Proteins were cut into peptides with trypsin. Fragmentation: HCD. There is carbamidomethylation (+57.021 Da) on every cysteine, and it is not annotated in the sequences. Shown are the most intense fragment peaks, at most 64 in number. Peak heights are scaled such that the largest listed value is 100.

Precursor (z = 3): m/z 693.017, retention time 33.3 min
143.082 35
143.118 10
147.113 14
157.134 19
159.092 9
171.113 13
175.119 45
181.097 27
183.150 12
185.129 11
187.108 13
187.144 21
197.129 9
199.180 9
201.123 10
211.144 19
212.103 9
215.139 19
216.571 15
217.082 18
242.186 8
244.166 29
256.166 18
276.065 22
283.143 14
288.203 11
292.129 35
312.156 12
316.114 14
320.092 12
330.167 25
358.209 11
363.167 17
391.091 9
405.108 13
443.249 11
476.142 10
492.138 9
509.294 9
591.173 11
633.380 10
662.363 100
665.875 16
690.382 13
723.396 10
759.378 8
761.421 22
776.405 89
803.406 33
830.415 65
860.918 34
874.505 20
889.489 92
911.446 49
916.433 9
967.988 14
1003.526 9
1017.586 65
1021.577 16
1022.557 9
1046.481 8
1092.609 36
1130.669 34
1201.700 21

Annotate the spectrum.
b2 = 143.082 | internal AL-CO = 157.134 | y1 = 175.119 | internal AL = 185.129 | internal LT-CO = 187.144 | internal LT-H2O = 197.129 | internal NP = 212.103 | internal LT = 215.139 | internal TD = 217.082 | internal LK = 242.186 | b3 = 256.166 | internal DC = 276.065 | y2 = 288.203 | internal LTD-H2O = 312.156 | internal DEA = 316.114 | internal LTD = 330.167 | internal DCD = 391.091 | internal CDE = 405.108 | internal CDEA = 476.142 | internal TDCD = 492.138 | y8 2+ = 509.294 | y5 = 662.363 | y11 2+ = 665.875 | y12 2+ = 723.396 | y6-NH3 = 759.378 | y6 = 776.405 | y13 2+ = 803.406 | y14 2+ = 860.918 | y7 = 889.489 | y15 2+ = 911.446 | y16 2+ = 967.988 | y8 = 1017.586 | y9 = 1130.669 | y10 = 1201.700

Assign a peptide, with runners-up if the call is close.
- AALTDCDEALKLNPNYLR - almost certain, 99%